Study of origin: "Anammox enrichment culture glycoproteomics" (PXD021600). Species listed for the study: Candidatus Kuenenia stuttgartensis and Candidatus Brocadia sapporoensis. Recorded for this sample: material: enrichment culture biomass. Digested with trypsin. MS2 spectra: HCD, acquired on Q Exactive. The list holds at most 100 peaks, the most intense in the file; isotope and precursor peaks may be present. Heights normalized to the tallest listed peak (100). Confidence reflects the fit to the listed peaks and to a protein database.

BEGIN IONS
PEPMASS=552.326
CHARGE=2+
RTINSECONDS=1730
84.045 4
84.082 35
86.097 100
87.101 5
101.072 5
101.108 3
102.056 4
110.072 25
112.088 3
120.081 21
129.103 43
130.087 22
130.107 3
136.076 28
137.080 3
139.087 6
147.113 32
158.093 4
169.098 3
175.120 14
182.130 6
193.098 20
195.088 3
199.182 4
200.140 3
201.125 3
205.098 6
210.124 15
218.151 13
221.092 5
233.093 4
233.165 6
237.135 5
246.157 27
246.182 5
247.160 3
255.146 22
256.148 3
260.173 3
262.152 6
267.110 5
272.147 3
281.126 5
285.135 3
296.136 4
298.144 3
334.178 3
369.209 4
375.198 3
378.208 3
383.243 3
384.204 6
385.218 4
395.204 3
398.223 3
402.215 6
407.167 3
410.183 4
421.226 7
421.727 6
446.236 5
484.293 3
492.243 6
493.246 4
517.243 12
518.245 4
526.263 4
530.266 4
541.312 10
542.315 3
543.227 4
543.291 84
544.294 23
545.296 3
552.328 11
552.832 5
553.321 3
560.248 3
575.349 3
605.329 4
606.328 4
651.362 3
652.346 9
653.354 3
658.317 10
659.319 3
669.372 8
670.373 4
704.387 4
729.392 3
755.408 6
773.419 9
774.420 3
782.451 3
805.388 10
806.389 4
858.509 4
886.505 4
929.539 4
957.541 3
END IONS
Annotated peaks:
84.08 → immonium K-NH3
86.10 → immonium L/I
87.10 → immonium L/I M+1
101.11 → immonium K
112.09 → immonium R-NH3
129.10 → y1-H2O
130.09 → y1-NH3
130.11 → y1-H2O M+1
147.11 → y1
200.14 → y2-H2O
201.13 → y2-NH3
218.15 → y2
378.21 → b7-H2O++
385.22 → b3
484.29 → b4
552.33 → prec++
552.83 → prec++ M+1
755.41 → b7-H2O
773.42 → b7
774.42 → b7 M+1
858.51 → a8
886.51 → b8
929.54 → y9-H2O
957.54 → b9
Best hit: RLDVSTTLAK (prob. 99%)
Mods: none
Backbone bonds with an ion: 5 of 9
Observed mass: 1102.637 Da
Order not shown by the fragments: R1-D3, S5-T7